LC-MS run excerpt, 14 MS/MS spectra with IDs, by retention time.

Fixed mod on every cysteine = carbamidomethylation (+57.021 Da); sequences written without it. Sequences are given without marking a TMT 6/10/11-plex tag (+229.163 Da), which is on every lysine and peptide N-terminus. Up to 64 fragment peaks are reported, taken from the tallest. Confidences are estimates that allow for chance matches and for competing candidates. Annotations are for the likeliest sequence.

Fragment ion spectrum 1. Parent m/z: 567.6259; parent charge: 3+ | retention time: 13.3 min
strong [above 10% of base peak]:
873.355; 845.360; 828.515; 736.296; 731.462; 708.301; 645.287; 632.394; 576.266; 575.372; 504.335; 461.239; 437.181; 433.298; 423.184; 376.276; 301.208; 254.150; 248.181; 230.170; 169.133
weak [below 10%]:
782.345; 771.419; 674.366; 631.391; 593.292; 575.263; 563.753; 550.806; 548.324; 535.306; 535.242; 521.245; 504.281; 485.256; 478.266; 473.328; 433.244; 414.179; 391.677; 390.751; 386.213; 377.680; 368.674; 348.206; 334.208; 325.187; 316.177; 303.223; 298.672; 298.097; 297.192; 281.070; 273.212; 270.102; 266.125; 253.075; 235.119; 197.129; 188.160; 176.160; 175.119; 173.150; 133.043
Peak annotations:
Imm-C(cam)	133.043
int PV-28	169.133
int PV	197.129
whole tag	230.170
int HP	235.119
int PVG	254.150
int CH-28	270.102
a1	273.212
int CH	298.097
b1	301.208
int PVGA	325.187
y1	376.276
a2	433.244
y2	433.298
b5^2+	437.181
b2	461.239
y3	504.335
b7^2+	535.242
b8^2+	563.753
y4	575.372
b3	576.266
y5	632.394
a4	708.301
y6	731.462
b4	736.296
y7	828.515
a5	845.360
b5	873.355
Matches: {"ACDCHPVGAAGK": "very high"}
Modifications: only the fixed ones | Error: +1.1 ppm

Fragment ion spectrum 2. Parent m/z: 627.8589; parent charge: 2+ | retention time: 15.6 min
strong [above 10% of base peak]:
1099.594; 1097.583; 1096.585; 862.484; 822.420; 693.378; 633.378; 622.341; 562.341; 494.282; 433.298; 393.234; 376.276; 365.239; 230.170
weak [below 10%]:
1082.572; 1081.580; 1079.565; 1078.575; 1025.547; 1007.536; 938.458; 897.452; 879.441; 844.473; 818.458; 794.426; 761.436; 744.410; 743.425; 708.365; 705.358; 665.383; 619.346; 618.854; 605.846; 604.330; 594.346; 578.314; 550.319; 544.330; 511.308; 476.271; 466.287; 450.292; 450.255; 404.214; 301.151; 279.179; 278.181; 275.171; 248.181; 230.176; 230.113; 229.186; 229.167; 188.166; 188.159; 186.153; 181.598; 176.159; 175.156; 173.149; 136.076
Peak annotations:
Imm-Y	136.076
int TQ	230.113
whole tag	230.170
int TQA	301.151
a1	365.239
y1	376.276
b1	393.234
y2	433.298
a2	466.287
b2-18	476.271
b2	494.282
y3-18	544.330
y3	562.341
a3	594.346
b3-18	604.330
parent-18^2+	618.854
parent-17^2+	619.346
b3	622.341
y4	633.378
a4	665.383
b4	693.378
y5-18	743.425
y5-17	744.410
y5	761.436
a5	794.426
b5	822.420
y6-18	844.473
y6	862.484
b6	879.441
Matches: {"YTQAEGK": "very high"}
Modifications: only the fixed ones | Error: +0.9 ppm | Protein's organism: Rattus norvegicus

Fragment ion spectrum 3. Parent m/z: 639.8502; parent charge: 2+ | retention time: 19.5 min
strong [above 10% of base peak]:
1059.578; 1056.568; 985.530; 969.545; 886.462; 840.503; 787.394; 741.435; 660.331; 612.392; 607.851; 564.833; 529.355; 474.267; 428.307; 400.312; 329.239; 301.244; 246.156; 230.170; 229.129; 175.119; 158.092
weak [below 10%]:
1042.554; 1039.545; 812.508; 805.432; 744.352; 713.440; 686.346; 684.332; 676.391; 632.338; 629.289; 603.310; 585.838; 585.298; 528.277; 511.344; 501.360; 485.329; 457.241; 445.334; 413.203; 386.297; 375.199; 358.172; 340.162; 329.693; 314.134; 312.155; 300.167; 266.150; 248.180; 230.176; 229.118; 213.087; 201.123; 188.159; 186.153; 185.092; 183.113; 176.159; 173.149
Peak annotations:
y1-17	158.092
y1	175.119
int VT-18	183.113
int VT	201.123
int EV	229.118
y2-17	229.129
whole tag	230.170
y2	246.156
a1	301.244
b1	329.239
y3-17	358.172
y3	375.199
a2	400.312
b2	428.307
y4-17	457.241
y4	474.267
a3	501.360
b3-18	511.344
b3	529.355
y5-18	585.298
y5	603.310
parent-64^2+	607.851
b4-64	612.392
b4	676.391
y6-64	686.346
b5-64	741.435
y7-64	787.394
b5	805.432
b6-64	840.503
y8-64	886.462
b7-64	969.545
Matches: {"VVTM[Oxidation]EVEAR": "very high"}
Modifications: oxidation on M4 | Error: +0.5 ppm | Protein's organism: Rattus norvegicus

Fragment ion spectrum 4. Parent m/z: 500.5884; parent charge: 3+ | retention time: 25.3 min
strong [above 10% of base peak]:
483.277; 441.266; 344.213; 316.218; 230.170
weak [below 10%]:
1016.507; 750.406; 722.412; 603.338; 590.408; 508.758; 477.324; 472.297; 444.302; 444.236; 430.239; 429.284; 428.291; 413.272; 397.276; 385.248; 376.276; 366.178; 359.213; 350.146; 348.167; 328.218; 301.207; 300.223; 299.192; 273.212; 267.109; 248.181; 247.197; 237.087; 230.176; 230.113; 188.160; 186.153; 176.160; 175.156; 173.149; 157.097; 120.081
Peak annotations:
Imm-F	120.081
y2-18	230.113
whole tag	230.170
b1	359.213
b5^2+	444.236
a2	444.302
b2	472.297
b6^2+	508.758
b3	603.338
a4	722.412
b4	750.406
b6	1016.507
Matches: {"ELMFHEVHQT": "high"}
Modifications: only the fixed ones | Error: -0.5 ppm | Protein's organism: Rattus norvegicus

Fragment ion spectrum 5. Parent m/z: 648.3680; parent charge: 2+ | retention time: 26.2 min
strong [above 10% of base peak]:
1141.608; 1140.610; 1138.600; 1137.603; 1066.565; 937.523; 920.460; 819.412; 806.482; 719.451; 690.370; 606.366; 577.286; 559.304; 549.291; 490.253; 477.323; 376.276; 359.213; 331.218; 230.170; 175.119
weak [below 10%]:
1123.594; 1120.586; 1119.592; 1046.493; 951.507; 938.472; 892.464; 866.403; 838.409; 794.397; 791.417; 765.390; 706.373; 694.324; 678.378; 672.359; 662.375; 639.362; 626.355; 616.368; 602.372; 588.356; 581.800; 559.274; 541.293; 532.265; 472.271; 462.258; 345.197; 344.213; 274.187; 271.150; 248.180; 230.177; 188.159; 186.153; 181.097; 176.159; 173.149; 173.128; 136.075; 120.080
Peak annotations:
whole tag	230.170
a1	331.218
b1	359.213
y1	376.276
a2	462.258
y2	477.323
b2	490.253
a3	549.291
b3-18	559.274
b3	577.286
y3-18	588.356
y3	606.366
parent-18^2+	639.362
a4	662.375
b4-18	672.359
b4	690.370
y4	719.451
a5	791.417
y5	806.482
b5	819.412
a6	892.464
b6	920.460
y6	937.523
Matches: {"EMSLETK": "very high"}
Modifications: only the fixed ones | Error: +0.5 ppm | Protein's organism: Rattus norvegicus

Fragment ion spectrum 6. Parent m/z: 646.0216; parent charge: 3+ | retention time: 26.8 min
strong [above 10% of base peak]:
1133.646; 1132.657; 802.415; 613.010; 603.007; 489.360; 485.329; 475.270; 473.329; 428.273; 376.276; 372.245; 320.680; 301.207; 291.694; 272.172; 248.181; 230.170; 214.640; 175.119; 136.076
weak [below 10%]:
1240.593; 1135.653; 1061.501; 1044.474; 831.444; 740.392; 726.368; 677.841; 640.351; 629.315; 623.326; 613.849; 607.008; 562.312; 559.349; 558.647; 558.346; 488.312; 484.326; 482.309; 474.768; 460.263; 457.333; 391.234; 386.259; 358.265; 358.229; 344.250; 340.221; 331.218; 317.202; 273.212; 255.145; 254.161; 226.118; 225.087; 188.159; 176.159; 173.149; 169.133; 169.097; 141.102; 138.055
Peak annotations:
Imm-Y	136.076
y1	175.119
y3^2+	214.640
whole tag	230.170
y2-18	254.161
y2-17	255.145
y2	272.172
a1	273.212
b1	301.207
y5^2+	320.680
a2	344.250
b2	372.245
int PPPV	391.234
y3	428.273
a3	457.333
b3	485.329
y5-17	623.326
y10^2+	629.315
y5	640.351
y11^2+	677.841
y12^2+	726.368
y8-17	1044.474
y8	1061.501
y10-17	1240.593
Matches: {"AAIPPPVYEEPDRPR": "very high"}
Modifications: only the fixed ones | Error: +0.7 ppm | Protein's organism: Rattus norvegicus

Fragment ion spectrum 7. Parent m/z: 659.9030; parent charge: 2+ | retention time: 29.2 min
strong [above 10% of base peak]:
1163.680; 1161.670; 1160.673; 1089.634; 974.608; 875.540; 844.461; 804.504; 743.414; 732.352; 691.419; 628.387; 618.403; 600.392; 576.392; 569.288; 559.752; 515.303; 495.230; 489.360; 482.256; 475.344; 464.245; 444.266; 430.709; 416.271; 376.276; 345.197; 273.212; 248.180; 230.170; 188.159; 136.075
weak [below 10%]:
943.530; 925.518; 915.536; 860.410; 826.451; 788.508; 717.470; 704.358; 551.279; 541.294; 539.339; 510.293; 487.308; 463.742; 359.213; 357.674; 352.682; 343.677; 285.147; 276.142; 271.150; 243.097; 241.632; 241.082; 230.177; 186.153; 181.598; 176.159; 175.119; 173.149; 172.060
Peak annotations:
whole tag	230.170
b1	345.197
y1	376.276
a2	416.271
b2	444.266
y2	475.344
a3	487.308
b3	515.303
y3	576.392
a4	600.392
b4	628.387
y4	691.419
b5	743.414
y5	804.504
b6-18	826.451
b6	844.461
y6	875.540
a7	915.536
b7-18	925.518
b7	943.530
y7	974.608
Matches: {"DVAIDTVK": "very high"}
Modifications: only the fixed ones | Error: +0.4 ppm | Protein's organism: Rattus norvegicus

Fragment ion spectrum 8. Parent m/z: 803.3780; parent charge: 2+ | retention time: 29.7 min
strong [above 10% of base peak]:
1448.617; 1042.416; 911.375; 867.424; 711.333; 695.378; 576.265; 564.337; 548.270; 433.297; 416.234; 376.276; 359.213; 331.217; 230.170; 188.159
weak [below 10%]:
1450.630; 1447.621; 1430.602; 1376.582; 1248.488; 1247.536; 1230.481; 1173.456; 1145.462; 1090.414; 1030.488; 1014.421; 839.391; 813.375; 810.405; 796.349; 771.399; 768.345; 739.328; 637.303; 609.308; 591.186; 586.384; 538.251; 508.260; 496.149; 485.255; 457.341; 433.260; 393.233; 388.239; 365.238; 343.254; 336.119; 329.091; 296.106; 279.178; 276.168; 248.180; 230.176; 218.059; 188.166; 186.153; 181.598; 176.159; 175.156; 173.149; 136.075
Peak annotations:
Imm-Y	136.075
int GC	218.059
whole tag	230.170
a1	331.217
int YGD	336.119
b1	359.213
y1	376.276
a2	388.239
b2	416.234
y2	433.297
int CYGD	496.149
a3	548.270
y3	564.337
b3	576.265
y4	695.378
a4	711.333
b4	739.328
b5	796.349
y5	810.405
y6	867.424
b6	911.375
a7	1014.421
y7	1030.488
b7	1042.416
a8	1145.462
b8	1173.456
b9	1230.481
y9	1247.536
Matches: {"EGCYGDMMGK": "very high"}
Modifications: only the fixed ones | Error: +0.7 ppm | Protein's organism: Rattus norvegicus

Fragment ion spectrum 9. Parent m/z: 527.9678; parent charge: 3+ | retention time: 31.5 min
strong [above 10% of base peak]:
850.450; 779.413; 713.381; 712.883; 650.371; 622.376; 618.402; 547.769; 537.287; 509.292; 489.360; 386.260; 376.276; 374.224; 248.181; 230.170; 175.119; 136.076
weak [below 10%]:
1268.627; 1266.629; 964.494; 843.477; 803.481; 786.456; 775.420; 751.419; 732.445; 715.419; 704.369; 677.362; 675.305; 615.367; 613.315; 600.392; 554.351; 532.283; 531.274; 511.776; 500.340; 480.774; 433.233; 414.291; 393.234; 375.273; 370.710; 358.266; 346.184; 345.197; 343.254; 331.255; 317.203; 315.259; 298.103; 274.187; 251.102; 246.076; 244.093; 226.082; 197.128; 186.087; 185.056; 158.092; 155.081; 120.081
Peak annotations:
Imm-Y	136.076
int AN-28	158.092
int AN	186.087
int NE-18	226.082
whole tag	230.170
int NE	244.093
b1	317.203
y1-18	358.266
b2	374.224
y1	376.276
y2	489.360
a3	509.292
b3	537.287
y3-18	600.392
y3	618.402
a4	622.376
b4	650.371
y4-17	715.419
y4	732.445
a5	751.419
b5	779.413
y5-17	786.456
y5	803.481
b6	850.450
b7	964.494
Matches: {"SGYIEANELK": "very high"}
Modifications: only the fixed ones | Error: +0.0 ppm | Protein's organism: Rattus norvegicus

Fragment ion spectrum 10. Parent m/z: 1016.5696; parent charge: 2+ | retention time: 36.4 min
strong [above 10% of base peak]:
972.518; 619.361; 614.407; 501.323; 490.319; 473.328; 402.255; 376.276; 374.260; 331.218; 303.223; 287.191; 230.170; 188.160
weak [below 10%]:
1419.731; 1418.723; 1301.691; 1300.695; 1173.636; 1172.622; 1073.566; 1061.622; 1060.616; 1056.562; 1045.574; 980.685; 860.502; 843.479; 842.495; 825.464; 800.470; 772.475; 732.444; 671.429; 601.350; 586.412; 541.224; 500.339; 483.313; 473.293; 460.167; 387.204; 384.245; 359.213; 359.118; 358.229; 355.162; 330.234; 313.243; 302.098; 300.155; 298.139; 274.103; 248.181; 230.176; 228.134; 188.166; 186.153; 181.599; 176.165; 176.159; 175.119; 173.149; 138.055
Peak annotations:
int VQ	228.134
whole tag	230.170
int GDT	274.103
int LGE	300.155
int EGD	302.098
a1	303.223
b1	331.218
int GEGD	359.118
a2	374.260
y1	376.276
b2-18	384.245
b2	402.255
y2-17	473.293
a3	473.328
b3-18	483.313
y2	490.319
b3	501.323
a4	586.412
y3-18	601.350
b4	614.407
y3	619.361
b5	671.429
y4	732.444
a6	772.475
b6	800.470
y5-18	842.495
y5-17	843.479
y5	860.502
b8	972.518
a9	1045.574
y7	1060.616
y7 isotope	1061.622
b9	1073.566
b11	1300.695
b11 isotope	1301.691
y11	1418.723
y11 isotope	1419.731
Matches: {"TAVLGEGDTVQLENK": "very high"}
Modifications: only the fixed ones | Error: -0.4 ppm | Protein's organism: Rattus norvegicus

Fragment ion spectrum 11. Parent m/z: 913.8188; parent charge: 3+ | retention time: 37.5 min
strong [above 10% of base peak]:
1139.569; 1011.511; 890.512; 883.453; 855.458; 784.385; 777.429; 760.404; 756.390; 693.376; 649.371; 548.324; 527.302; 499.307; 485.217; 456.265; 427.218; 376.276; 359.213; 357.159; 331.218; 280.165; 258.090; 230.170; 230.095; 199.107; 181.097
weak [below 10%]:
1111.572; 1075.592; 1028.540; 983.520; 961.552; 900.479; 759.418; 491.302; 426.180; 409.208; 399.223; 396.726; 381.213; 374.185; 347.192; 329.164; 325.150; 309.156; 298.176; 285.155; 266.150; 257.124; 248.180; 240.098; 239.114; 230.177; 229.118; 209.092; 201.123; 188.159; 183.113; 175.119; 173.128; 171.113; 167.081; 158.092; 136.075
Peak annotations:
int PT-28	171.113
int TV-28	173.128
int PT-18	181.097
int TV-18	183.113
int PT	199.107
int TV	201.123
int VE	229.118
int PC-28	230.095
whole tag	230.170
int QQ	257.124
int PC	258.090
y3-17^2+	266.150
int PTV-18	280.165
int VNA	285.155
int PTV	298.176
a1	331.218
int PCV	357.159
b1	359.213
y1	376.276
int PAPC	426.180
int PTVE	427.218
b2	456.265
int PCVQ	485.217
y2	491.302
a3	499.307
b3	527.302
y3	548.324
y4	649.371
y11-17^2+	693.376
a5	756.390
y5-18	759.418
y5-17	760.404
y5	777.429
b5	784.385
a6	855.458
b6	883.453
y6	890.512
y7	961.552
a7	983.520
b7	1011.511
y8	1075.592
a8	1111.572
b8	1139.569
Matches: {"EPAPCVQQPTVEVNALQTGDK": "very high"}
Modifications: only the fixed ones | Error: +1.1 ppm | Protein's organism: Rattus norvegicus

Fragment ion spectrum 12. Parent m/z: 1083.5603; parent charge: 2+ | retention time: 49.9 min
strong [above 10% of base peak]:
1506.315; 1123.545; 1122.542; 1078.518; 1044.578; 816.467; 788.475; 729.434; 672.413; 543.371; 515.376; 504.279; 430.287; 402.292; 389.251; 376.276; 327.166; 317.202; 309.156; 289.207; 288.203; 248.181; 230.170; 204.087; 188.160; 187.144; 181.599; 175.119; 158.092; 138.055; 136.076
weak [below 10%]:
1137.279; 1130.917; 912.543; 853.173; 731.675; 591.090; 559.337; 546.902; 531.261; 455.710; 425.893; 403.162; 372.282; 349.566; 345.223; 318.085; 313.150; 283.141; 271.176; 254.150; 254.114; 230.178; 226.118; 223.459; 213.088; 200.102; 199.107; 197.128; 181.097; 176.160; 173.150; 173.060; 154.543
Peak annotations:
Imm-Y	136.076
y1-17	158.092
y1	175.119
int PT-18	181.097
int PT	199.107
int DP	213.088
whole tag	230.170
y2-17	271.176
y2	288.203
a1	289.207
int PTQ-18	309.156
b1	317.202
int PTQ	327.166
y3	389.251
a2	402.292
b2	430.287
y4	504.279
a3	515.376
b3	543.371
b4	672.413
b5	729.434
a6	788.475
b6	816.467
b8	1044.578
y9	1122.542
y9 isotope	1123.545
Matches: {"SLLEGSIDPTQYEDTLR": "very high"}
Modifications: only the fixed ones | Error: +0.3 ppm

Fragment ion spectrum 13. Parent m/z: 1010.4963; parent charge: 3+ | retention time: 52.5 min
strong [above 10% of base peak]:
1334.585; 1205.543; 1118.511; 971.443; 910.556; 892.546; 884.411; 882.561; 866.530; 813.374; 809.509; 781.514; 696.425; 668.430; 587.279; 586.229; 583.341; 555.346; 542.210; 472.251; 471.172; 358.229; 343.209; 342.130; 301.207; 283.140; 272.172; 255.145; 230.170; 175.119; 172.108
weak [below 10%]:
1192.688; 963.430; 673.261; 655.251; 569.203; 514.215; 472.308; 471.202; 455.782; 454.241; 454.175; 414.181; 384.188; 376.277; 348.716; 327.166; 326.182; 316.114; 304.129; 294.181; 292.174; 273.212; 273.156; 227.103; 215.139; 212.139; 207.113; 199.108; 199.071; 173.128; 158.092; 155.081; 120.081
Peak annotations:
Imm-F	120.081
int GP	155.081
y1-17	158.092
y3^2+	172.108
y1	175.119
int TP	199.108
int LT	215.139
int PE	227.103
whole tag	230.170
y2-17	255.145
y2	272.172
a1	273.212
int GPQ	283.140
b1	301.207
int DEA	316.114
y3-17	326.182
int PED	342.130
y3	343.209
b2	358.229
int TPGQ	384.188
int PGQM	414.181
y4-18	454.241
int PEDE	471.172
int PGQMG	471.202
y4	472.251
int PEDEA	542.210
a4	555.346
b4	583.341
int PGQMGD	586.229
y5	587.279
a5	668.430
b5	696.425
a6	781.514
b6	809.509
y7	813.374
a7	882.561
y8	884.411
b7-18	892.546
b7	910.556
y9	971.443
y10	1118.511
b10	1192.688
y11	1205.543
y12	1334.585
Matches: {"AGPQLLTPGQMGDSLESFSAPEDEAPR": "very high"}
Modifications: only the fixed ones | Error: +0.7 ppm | Protein's organism: Rattus norvegicus

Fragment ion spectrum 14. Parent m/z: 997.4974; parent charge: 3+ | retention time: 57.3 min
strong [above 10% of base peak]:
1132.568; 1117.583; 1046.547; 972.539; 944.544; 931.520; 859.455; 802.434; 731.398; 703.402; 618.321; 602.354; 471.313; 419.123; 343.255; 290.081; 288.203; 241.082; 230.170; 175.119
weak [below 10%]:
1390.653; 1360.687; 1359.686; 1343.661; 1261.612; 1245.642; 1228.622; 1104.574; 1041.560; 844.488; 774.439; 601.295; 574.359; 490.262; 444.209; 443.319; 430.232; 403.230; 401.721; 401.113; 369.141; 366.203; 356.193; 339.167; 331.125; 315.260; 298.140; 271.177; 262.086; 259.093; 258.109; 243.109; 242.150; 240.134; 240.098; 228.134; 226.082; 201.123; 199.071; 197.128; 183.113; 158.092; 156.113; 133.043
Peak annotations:
Imm-C(cam)	133.043
y1-17	158.092
y1	175.119
int SL-18	183.113
int SL	201.123
int LN	228.134
whole tag	230.170
int EQ-18	240.098
int EE-18	241.082
int QL	242.150
int NQ	243.109
int EQ	258.109
int EE	259.093
int CE-28	262.086
y2-17	271.177
y2	288.203
int CE	290.081
a1	315.260
int QSD	331.125
b1	343.255
int QLN	356.193
y6^2+	366.203
int CEE-18	401.113
y3	403.230
int CEE	419.123
a2	443.319
int LQSD	444.209
b2	471.313
y4	490.262
a3	574.359
y5-17	601.295
b3	602.354
y5	618.321
a4	703.402
b4	731.398
a5	774.439
b5	802.434
y7	844.488
b6	859.455
y8	931.520
a7	944.544
b7	972.539
y9	1046.547
a8	1104.574
y10	1117.583
b8	1132.568
y11-17	1228.622
y11	1245.642
b9	1261.612
y12	1359.686
y12 isotope	1360.687
b10	1390.653
Matches: {"LQMEAGLCEEQLNQADSLLQSDIR": "very high"}
Modifications: only the fixed ones | Error: +0.5 ppm | Protein's organism: Rattus norvegicus

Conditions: Sampled organism(s): Rattus norvegicus. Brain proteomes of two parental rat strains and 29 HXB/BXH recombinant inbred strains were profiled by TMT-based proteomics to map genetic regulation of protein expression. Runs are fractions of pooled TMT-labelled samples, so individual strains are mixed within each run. Conditions of this sample: material: whole brain. The protein sample was treated with trypsin for digestion. Which instrument and fragmentation? Orbitrap Fusion and HCD.